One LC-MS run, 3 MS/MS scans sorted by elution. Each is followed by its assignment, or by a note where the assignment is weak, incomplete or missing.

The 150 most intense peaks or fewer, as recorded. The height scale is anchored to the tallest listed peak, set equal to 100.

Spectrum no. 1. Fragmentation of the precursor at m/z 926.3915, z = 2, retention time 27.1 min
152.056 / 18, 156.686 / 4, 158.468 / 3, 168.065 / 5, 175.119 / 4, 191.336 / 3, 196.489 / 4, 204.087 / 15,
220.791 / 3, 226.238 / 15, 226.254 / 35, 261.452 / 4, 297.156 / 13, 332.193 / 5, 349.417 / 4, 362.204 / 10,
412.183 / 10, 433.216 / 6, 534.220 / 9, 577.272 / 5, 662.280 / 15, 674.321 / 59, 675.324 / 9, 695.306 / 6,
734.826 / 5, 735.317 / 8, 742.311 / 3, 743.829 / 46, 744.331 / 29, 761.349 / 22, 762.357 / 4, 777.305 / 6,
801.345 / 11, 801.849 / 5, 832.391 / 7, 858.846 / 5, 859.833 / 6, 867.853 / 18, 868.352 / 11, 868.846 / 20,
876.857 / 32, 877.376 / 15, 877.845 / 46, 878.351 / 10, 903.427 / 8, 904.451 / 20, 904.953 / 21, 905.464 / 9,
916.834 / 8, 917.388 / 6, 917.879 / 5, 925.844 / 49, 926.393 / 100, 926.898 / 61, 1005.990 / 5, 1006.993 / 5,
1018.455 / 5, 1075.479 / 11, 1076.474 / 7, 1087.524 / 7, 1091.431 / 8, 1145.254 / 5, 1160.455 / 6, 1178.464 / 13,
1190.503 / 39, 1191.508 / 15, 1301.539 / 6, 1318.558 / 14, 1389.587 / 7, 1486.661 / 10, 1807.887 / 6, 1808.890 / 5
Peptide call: YSDPAQN[Deamidated]GDAASPGSGSNR
How sure: 0.99
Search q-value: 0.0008
Residues the ladder does not order: Y1-S2, G14-S15, G16-N18
Matched peaks: y1 (175.119); int(PAQ) (297.156); int(DPAQ) (412.183); y4 (433.216); b5 (534.220); y6 (577.272); b6 (662.280); y7 (674.321); y7 isotope (675.324); y15²⁺ (695.306); y16-H2O²⁺ (734.826); y16-NH3²⁺ (735.317); y16²⁺ (743.829); y16²⁺ isotope (744.331); y8 (761.349); y8 isotope (762.357); b7 (777.305); y17²⁺ (801.345); y17²⁺ isotope (801.849); y9 (832.391); y10 (903.427); precursor-H2O²⁺ (917.388); precursor²⁺ (926.393); precursor²⁺ isotope (926.898); y11 (1018.455); y12 (1075.479); y12 isotope (1076.474); b11 (1091.431); b12-H2O (1160.455); b12 (1178.464); y13 (1190.503); y13 isotope (1191.508); y14-NH3 (1301.539); y14 (1318.558); y15 (1389.587); y16 (1486.661)

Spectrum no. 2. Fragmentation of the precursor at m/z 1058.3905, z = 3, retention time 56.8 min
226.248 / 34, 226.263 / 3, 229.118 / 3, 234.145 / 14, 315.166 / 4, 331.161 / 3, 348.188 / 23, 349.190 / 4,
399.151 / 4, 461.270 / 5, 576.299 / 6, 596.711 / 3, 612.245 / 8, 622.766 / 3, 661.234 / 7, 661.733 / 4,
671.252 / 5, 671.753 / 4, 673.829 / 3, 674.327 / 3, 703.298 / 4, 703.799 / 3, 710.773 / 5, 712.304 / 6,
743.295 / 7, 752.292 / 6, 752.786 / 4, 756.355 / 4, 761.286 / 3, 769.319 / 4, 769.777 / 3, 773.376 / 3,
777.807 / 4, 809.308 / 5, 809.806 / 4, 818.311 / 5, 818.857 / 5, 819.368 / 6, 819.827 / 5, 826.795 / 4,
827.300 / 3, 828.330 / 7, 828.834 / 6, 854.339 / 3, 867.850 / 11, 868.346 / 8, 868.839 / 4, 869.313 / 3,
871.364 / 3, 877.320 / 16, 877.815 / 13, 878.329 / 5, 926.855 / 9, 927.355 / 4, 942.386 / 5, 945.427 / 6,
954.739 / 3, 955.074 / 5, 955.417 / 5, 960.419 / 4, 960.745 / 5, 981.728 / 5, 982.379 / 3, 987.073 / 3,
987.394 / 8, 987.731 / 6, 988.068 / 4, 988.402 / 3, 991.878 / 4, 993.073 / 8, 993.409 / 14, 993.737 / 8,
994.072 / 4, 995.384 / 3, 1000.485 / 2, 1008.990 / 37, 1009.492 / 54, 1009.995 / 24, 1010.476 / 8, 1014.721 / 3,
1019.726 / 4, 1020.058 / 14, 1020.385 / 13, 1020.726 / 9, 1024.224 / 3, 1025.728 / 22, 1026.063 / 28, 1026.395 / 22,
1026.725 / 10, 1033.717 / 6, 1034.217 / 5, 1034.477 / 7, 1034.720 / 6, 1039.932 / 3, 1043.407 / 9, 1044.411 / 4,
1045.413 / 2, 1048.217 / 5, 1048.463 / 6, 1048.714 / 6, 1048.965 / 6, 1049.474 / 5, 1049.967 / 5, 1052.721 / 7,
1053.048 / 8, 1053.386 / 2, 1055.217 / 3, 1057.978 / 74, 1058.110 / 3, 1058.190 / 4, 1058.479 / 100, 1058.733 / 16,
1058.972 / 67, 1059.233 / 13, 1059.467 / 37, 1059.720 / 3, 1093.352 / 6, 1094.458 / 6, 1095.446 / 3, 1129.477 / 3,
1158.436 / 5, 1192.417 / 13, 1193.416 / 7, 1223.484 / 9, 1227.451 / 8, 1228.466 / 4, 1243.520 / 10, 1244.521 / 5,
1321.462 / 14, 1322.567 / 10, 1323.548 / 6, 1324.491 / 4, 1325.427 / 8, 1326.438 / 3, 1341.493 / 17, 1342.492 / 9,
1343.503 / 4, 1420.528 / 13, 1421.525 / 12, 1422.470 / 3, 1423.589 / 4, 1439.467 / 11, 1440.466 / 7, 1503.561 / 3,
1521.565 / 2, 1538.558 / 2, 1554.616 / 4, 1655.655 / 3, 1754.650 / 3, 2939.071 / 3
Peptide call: AES[Phospho]ET[Phospho]GTKEVEVTNVNS[Phospho]DGDQS[Phospho]DINSK
How sure: 0.45
Other candidates: AES[Phospho]ETGT[Phospho]KEVEVTNVNS[Phospho]DGDQS[Phospho]DINSK (confidence 0.35); AESET[Phospho]GT[Phospho]KEVEVTNVNS[Phospho]DGDQS[Phospho]DINSK (confidence 0.20)
Matched peaks under the best match: int(EV) (229.118); y2 (234.145); int(VTN) (315.166); y3-NH3 (331.161); y3 (348.188); y3 isotope (349.190); b4-H3PO4 (399.151); y4 (461.270); y5 (576.299); b10²⁺ (596.711); b11-H3PO4²⁺ (612.245); b11²⁺ (661.234); b11²⁺ isotope (661.733); y12-H3PO4²⁺ (671.252); y12-H3PO4²⁺ isotope (671.753); b12²⁺ (710.773); b13-H3PO4²⁺ (712.304); y6 (743.295); b13-H2O²⁺ (752.292); b13²⁺ (761.286); b14-H3PO4²⁺ (769.319); y13²⁺ (769.777); y7-H3PO4 (773.376); y14-H3PO4²⁺ (777.807); b14-H2O²⁺ (809.308); b14-H2O²⁺ isotope (809.806); b14²⁺ (818.311); b15-H3PO4²⁺ (818.857); y14²⁺ (826.795); y14²⁺ isotope (827.300); y15-H3PO4²⁺ (828.330); y15-H3PO4²⁺ isotope (828.834); y7-NH3 (854.339); b15²⁺ (867.850); b15²⁺ isotope (868.346); y7 (871.364); y15²⁺ (877.320); y15²⁺ isotope (877.815); y16²⁺ (926.855); y16²⁺ isotope (927.355); y17-H3PO4²⁺ (942.386); y9-H3PO4 (945.427); y17-H2O²⁺ (982.379); b9-H3PO4 (995.384); precursor-H3PO4³⁺ (1025.728); precursor-H3PO4³⁺ isotope (1026.063); precursor-H3PO4³⁺ 2nd isotope (1026.395); precursor-H3PO4³⁺ 3rd isotope (1026.725); y9 (1043.407); y9 isotope (1044.411); y9 2nd isotope (1045.413); precursor-NH3³⁺ (1052.721); precursor-NH3³⁺ isotope (1053.048); precursor-NH3³⁺ 2nd isotope (1053.386); b9 (1093.352); b10-H3PO4 (1094.458); y10 (1158.436); b10 (1192.417); b10 isotope (1193.416); b11-H3PO4 (1223.484); y11-H3PO4 (1227.451); b11 (1321.462); b12-H3PO4 (1322.567); y11 (1325.427); y11 isotope (1326.438); y12-H3PO4 (1341.493); y12-H3PO4 isotope (1342.492); y12-H3PO4 2nd isotope (1343.503); b12 (1420.528); b12 isotope (1421.525); y12-NH3 (1422.470); b13-H3PO4 (1423.589); y12 (1439.467); y12 isotope (1440.466); b13-H2O (1503.561); b13 (1521.565); y13 (1538.558); y14-H3PO4 (1554.616); y15-H3PO4 (1655.655)

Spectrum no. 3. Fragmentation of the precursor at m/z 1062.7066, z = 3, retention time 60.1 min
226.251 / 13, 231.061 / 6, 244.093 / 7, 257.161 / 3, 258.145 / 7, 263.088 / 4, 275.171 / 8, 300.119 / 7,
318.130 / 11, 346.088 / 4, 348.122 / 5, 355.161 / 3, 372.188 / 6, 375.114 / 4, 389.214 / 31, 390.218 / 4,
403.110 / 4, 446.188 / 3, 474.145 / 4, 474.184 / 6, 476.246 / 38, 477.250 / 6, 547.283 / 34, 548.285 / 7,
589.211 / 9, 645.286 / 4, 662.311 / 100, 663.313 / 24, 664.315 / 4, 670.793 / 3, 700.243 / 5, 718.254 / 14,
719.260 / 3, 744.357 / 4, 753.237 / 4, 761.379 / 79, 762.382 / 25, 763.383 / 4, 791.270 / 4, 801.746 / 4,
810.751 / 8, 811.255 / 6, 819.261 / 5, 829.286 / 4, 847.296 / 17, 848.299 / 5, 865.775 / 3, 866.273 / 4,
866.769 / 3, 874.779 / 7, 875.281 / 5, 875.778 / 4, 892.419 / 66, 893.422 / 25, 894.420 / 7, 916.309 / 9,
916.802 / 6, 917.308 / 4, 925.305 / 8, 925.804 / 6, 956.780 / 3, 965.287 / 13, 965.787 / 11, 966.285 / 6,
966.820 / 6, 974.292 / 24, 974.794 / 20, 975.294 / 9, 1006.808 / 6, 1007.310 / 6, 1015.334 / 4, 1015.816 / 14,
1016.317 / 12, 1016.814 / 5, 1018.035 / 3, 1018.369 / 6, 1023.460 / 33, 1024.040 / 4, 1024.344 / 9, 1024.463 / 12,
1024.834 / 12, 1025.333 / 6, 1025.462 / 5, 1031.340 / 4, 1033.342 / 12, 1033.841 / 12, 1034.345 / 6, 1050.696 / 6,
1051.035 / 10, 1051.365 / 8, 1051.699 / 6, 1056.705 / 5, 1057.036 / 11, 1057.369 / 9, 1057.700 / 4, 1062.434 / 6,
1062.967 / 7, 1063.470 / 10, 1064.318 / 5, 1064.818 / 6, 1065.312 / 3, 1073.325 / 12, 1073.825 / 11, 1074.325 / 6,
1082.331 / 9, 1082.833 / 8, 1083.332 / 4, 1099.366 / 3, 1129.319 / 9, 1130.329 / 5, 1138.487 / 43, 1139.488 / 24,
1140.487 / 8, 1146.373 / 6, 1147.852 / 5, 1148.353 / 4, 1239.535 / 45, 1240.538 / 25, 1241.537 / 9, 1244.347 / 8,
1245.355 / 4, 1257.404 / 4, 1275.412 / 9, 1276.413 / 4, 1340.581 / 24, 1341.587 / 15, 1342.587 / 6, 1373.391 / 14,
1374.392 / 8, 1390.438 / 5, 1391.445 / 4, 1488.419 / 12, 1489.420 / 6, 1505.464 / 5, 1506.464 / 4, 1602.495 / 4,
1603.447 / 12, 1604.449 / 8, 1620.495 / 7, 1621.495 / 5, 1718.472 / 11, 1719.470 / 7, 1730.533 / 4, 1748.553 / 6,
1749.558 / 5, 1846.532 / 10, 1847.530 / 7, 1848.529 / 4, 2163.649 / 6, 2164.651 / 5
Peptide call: VS[Phospho]N[Deamidated]GDDEESDDEDDDQTTDMMVDASNQK
How sure: 0.90
Protein match: Pre-rRNA-processing protein TSR2 (At5g27990, A0A5S9YA62)
Residues the ladder does not order: V1-D10, Q27-K28
Matched peaks: int(DD) (231.061); int(DQ) (244.093); y2-H2O (257.161); y2-NH3 (258.145); int(MM) (263.088); y2 (275.171); int(TTD-H2O) (300.119); int(TTD) (318.130); int(DDD) (346.088); int(TDM) (348.122); y3-NH3 (372.188); y3 (389.214); y3 isotope (390.218); int(N[Deamidated]GDD) (403.110); int(DQTT) (446.188); int(DDDQ) (474.145); y4 (476.246); y4 isotope (477.250); y5 (547.283); y5 isotope (548.285); y6-NH3 (645.286); y6 (662.311); y6 isotope (663.313); y6 2nd isotope (664.315); y12²⁺ (670.793); b7-H3PO4 (700.243); y7-NH3 (744.357); y7 (761.379); y7 isotope (762.382); y7 2nd isotope (763.383); b8-H3PO4 (829.286); y8 (892.419); y8 isotope (893.422); y8 2nd isotope (894.420); b9-H3PO4 (916.309); b9-H3PO4 isotope (917.308); y9 (1023.460); y9 isotope (1024.463); y9 2nd isotope (1025.462); b10-H3PO4 (1031.340); precursor-H2O³⁺ (1056.705); precursor-NH3³⁺ (1057.036); precursor-NH3³⁺ isotope (1057.369); precursor-NH3³⁺ 2nd isotope (1057.700); b10 (1129.319); b10 isotope (1130.329); y10 (1138.487); y10 isotope (1139.488); y10 2nd isotope (1140.487); b11-H3PO4 (1146.373); y11 (1239.535); y11 isotope (1240.538); y11 2nd isotope (1241.537); b11 (1244.347); b11 isotope (1245.355); b12-H3PO4 (1275.412); b12-H3PO4 isotope (1276.413); y12 (1340.581); y12 isotope (1341.587); y12 2nd isotope (1342.587); b12 (1373.391); b12 isotope (1374.392); b13-H3PO4 (1390.438); b13-H3PO4 isotope (1391.445); b13 (1488.419); b13 isotope (1489.420); b14-H3PO4 (1505.464); b14-H3PO4 isotope (1506.464); b14 (1603.447); b14 isotope (1604.449); b15-H3PO4 (1620.495); b15-H3PO4 isotope (1621.495); b15 (1718.472); b15 isotope (1719.470); b16-H3PO4 (1748.553); b16-H3PO4 isotope (1749.558); b16 (1846.532); b16 isotope (1847.530); b16 2nd isotope (1848.529); b19 (2163.649); b19 isotope (2164.651)

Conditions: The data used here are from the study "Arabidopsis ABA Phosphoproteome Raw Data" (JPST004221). Sample source (organism): Arabidopsis thaliana. Recorded for this sample: strain: Col-0; genotype: wild type; material: root; treatment: abscisic acid (ABA); dose: 50 µM; time: 0 min; extract: phosphopeptide enrichment (HAMMOC). Protein cleavage by trypsin. Fragmentation by HCD; spectra measured on Q Exactive.